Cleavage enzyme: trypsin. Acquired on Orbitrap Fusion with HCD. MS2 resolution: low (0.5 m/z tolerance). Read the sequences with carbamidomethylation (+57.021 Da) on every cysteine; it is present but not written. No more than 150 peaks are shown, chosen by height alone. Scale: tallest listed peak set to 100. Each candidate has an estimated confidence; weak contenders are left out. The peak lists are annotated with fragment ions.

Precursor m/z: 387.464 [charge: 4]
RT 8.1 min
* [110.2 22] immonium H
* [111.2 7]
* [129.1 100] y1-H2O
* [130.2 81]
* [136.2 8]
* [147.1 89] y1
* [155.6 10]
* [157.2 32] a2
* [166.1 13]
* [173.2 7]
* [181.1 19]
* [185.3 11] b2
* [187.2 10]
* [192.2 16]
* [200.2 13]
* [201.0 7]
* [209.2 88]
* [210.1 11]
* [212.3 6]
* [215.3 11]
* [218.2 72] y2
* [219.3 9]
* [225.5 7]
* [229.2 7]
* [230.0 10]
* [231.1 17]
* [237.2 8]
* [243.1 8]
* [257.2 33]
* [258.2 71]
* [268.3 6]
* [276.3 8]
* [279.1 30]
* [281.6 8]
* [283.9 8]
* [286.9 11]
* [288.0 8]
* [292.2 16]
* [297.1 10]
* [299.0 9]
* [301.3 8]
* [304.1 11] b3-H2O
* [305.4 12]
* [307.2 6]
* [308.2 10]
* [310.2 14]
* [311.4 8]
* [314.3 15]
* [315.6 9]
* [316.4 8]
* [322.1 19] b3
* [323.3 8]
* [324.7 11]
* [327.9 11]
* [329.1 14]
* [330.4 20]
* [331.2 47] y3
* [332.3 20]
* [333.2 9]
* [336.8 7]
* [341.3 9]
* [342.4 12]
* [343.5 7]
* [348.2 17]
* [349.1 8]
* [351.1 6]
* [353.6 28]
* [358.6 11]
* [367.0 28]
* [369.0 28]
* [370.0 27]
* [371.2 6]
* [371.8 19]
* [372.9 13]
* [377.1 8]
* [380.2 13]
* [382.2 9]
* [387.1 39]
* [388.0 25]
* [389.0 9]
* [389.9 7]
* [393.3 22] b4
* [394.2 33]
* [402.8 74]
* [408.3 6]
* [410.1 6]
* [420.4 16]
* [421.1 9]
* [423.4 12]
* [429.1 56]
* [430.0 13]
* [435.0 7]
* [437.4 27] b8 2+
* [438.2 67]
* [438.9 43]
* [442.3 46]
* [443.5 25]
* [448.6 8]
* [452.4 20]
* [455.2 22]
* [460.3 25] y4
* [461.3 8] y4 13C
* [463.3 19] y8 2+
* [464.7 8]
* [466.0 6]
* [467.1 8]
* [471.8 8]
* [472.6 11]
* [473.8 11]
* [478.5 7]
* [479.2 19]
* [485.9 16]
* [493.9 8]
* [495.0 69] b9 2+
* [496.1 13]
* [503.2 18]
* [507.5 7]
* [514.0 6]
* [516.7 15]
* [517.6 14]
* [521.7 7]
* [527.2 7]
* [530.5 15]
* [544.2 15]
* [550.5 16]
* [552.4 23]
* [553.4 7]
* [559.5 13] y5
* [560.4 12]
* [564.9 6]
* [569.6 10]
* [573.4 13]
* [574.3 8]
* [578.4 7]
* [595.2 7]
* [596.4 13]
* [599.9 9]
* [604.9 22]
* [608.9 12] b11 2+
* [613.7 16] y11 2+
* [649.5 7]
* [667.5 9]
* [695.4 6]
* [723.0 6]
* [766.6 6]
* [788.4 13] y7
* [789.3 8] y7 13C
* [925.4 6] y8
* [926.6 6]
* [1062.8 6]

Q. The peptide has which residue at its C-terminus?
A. The residue is lysine (K).

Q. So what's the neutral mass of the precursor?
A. Mass (neutral) 1545.827 Da, computed as (m/z − 1.00728) × 4.

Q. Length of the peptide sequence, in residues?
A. The peptide is 14 residues long.

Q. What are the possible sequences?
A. LAHATKHNDVELAK 99%

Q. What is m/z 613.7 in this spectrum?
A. m/z 613.7 is due to y11 2+, that is, the last 11 residues (ATKHNDVELAK), charge 2+.

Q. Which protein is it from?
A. ATP-dependent Clp protease ATP-binding subunit ClpX (clpX, A9W5F6), residues 98 to 111.

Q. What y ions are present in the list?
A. y1, y2, y3, y4, y5, y7, y8 and y11.